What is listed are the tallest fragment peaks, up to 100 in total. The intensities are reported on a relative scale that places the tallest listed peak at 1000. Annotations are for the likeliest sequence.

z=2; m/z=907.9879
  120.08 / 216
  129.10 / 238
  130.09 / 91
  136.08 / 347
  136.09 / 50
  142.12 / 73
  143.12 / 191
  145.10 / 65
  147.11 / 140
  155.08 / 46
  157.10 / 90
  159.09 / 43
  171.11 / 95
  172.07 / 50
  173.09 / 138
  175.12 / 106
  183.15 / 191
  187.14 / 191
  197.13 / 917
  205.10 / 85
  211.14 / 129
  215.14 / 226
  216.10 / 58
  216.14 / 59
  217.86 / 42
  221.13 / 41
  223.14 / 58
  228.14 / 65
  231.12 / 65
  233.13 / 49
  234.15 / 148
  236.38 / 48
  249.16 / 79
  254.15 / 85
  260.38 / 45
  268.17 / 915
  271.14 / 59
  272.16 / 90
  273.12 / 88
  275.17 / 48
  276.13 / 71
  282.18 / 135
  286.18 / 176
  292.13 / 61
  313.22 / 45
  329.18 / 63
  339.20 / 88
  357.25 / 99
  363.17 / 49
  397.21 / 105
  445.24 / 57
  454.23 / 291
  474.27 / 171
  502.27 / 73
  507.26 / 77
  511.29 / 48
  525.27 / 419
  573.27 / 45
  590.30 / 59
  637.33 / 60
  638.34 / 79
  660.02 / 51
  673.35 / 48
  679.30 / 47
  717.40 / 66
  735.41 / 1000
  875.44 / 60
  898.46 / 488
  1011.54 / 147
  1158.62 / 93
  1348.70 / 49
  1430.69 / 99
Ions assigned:
120.08 immonium F
129.10 y1-18
130.09 y1-17
136.08 immonium Y
143.12 internal AV-28
145.10 internal TA-28
147.11 y1
155.08 internal TA-18
157.10 internal VG
171.11 internal AV
172.07 internal GN
173.09 internal TA
183.15 internal PI-28
187.14 a2
197.13 b2-18
211.14 internal PI
215.14 b2
216.10 internal NT
216.14 y2-18
228.14 internal AVG
234.15 y2
254.15 internal TAV-18
268.17 b3-18
271.14 internal VGN
272.16 internal TAV
273.12 internal GNT
282.18 internal PIA
286.18 b3
292.13 internal AGY
329.18 internal TAVG
339.20 internal PIAG
363.17 internal NTF
397.21 y3
445.24 internal YPIA
454.23 y4
502.27 internal PIAGY
507.26 y5-18
525.27 y5
717.40 y7-18
735.41 y7
898.46 y8
1011.54 y9
1158.62 y10
Leading candidate: ITAVGNTFIYPIAGYSK
Confidence: 99%
Modified residues: none
Precursor error: -0.1 ppm
Intensity explained: 82%
Cleavages seen: 11 of 16
Protein: Lipoprotein (metQ, B4F246)
Residues: 103-119
Species: Proteus mirabilis
Precursor neutral mass: 1813.961 Da
Order not shown by the fragments: I1-T2, V4-T7, P11-I12

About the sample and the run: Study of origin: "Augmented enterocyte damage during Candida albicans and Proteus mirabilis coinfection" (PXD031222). The study covers Candida albicans and Proteus mirabilis HI4320. Experimental condition: strain: HI4320; medium: KBM cell culture medium; treatment: none (unconditioned medium); time: 5 h. The peptides result from digestion with trypsin. Acquired on Q Exactive HF.